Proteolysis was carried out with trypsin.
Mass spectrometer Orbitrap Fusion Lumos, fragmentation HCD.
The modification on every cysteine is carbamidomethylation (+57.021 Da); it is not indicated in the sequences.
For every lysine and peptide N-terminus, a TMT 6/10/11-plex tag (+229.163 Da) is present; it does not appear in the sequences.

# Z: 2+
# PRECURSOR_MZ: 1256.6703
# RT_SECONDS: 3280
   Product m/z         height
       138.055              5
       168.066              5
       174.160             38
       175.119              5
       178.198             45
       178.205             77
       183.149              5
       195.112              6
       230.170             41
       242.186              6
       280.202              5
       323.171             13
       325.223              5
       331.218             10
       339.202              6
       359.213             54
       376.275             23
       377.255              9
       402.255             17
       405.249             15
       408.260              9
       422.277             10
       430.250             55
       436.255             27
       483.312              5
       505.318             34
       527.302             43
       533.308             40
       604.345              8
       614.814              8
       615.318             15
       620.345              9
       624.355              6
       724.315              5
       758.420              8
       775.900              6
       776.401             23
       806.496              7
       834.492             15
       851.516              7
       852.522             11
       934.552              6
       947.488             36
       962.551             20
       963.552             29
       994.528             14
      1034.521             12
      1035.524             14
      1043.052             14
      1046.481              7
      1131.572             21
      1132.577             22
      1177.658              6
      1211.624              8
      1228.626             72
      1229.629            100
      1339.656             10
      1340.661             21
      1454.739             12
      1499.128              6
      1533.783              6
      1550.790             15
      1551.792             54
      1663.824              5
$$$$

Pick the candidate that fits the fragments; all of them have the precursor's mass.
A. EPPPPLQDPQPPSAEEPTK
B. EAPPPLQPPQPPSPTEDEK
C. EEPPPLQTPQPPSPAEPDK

Option B, EAPPPLQPPQPPSPTEDEK.

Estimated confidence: 99%
Fragment matches: 230.170 (tag ion) | 323.171 (QPP internal) | 331.218 (a1+) | 339.202 (PLQ internal) | 359.213 (b1+) | 376.275 (y1+) | 402.255 (a2+) | 405.249 (PPPL internal) | 430.250 (b2+) | 436.255 (PPLQ internal) | 505.318 (y2+) | 527.302 (b3+) | 533.308 (PPPLQ internal) | 614.814 (y9++) | 620.345 (y3+) | 624.355 (b4+) | 775.900 (y12++) | 806.496 (a6+) | 834.492 (b6+) | 934.552 (a7+) | 947.488 (y6+) | 962.551 (b7+) | 1034.521 (y7+) | 1035.524 (y7+ M+1) | 1131.572 (y8+) | 1132.577 (y8+ M+1) | 1228.626 (y9+) | 1229.629 (y9+ M+1) | 1339.656 (y10-NH3+) | 1550.790 (y12+)